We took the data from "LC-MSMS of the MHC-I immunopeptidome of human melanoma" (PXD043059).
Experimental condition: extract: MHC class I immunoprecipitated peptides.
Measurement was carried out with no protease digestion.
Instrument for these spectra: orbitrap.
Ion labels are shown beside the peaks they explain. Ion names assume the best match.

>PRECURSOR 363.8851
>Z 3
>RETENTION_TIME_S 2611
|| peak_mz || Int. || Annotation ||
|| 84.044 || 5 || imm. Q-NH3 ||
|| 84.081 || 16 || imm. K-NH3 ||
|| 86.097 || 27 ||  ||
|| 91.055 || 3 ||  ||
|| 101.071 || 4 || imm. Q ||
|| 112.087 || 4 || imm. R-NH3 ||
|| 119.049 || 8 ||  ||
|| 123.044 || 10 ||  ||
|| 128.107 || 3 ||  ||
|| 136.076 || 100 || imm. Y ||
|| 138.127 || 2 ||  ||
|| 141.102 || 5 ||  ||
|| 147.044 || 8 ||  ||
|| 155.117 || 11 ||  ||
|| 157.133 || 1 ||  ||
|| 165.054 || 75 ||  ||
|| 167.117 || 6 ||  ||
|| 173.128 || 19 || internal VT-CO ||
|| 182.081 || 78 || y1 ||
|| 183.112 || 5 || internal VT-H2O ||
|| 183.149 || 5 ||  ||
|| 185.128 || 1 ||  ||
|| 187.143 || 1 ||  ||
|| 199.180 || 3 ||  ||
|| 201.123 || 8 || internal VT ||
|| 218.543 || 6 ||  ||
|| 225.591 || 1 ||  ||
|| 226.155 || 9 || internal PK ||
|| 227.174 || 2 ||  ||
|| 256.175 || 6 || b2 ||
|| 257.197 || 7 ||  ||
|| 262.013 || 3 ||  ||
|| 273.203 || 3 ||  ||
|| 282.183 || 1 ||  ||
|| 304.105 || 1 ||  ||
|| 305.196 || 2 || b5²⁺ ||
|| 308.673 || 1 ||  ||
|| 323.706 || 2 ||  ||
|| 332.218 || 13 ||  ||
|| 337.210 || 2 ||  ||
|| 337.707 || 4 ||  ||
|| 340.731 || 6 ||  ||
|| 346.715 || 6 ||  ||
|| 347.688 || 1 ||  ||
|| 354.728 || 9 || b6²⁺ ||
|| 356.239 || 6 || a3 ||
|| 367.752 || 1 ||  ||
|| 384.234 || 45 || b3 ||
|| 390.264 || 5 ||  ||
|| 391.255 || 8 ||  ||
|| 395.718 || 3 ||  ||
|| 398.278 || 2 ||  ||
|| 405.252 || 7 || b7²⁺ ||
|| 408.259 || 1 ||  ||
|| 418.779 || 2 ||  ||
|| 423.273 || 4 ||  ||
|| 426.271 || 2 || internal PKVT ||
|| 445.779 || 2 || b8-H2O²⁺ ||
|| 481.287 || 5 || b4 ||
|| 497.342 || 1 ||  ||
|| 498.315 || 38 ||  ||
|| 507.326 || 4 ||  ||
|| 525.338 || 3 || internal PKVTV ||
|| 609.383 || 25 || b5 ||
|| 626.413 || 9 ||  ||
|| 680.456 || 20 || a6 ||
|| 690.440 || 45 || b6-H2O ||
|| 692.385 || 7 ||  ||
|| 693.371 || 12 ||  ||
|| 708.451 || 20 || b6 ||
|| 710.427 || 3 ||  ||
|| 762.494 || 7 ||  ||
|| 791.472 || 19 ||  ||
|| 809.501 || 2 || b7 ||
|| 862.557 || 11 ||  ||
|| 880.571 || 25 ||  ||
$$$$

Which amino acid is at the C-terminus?
That is tyrosine (Y).

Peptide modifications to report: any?
No modification to report.

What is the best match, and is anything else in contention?
RVQPKVTVY
Match confidence: 99%